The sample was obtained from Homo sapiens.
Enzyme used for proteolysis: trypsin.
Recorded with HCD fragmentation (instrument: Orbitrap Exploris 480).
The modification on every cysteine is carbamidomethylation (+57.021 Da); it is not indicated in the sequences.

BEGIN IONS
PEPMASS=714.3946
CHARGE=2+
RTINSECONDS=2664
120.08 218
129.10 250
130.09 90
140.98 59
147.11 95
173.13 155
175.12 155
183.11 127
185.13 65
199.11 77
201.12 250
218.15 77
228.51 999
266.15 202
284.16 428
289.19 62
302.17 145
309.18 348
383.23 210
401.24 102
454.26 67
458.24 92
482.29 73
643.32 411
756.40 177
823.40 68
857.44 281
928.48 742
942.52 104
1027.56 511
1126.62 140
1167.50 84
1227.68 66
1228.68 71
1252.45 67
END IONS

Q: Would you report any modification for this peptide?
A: No, nothing to report.

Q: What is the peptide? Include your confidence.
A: VTTVVATLGQGPER
Assignment confidence: 99%

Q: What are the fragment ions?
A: 175.12 [y1]; 458.24 [y4]; 643.32 [y6]; 756.40 [y7]; 857.44 [y8]; 928.48 [y9]; 1027.56 [y10]; 1126.62 [y11]; 1227.68 [y12]; 201.12 [b2]; 302.17 [b3]; 401.24 [b4]; 183.11 [b2-H2O]; 284.16 [b3-H2O]; 383.23 [b4-H2O]; 482.29 [b5-H2O]; 173.13 [a2]